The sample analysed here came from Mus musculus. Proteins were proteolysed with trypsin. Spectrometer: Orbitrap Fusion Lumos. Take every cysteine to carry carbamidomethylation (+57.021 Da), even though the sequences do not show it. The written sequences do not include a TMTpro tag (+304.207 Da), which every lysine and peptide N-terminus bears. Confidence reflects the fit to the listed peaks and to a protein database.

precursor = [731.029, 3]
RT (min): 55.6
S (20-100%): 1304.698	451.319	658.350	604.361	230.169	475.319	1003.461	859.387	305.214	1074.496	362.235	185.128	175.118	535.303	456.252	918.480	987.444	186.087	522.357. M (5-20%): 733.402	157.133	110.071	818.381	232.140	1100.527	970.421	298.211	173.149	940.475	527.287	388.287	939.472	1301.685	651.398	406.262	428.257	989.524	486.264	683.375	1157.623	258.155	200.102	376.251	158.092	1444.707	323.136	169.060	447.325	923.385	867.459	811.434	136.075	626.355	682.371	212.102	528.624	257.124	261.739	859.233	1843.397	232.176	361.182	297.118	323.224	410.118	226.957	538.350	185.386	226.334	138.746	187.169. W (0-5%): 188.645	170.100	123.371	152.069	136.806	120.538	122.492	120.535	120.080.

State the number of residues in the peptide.
Length: 18 residues.

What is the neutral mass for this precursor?
Neutral mass = 3 × (m/z − 1.00728) = 2190.065 Da.

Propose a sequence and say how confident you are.
GLEEGQAQAGQCPSLEGR, probability 99%

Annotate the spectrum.
158.09 y1-NH3+, 175.12 y1+, 232.14 y2+, 257.12 int(GQA), 305.21 tag ion, 361.18 y3+, 362.24 b1+, 447.33 a2+, 456.25 y4-H2O+, 475.32 b2+, 604.36 b3+, 658.35 y6+, 733.40 b4+, 818.38 y7+, 918.48 b6+, 989.52 b7+, 1003.46 y9+, 1074.50 y10+

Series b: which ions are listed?
b1, b2, b3, b4, b6 and b7.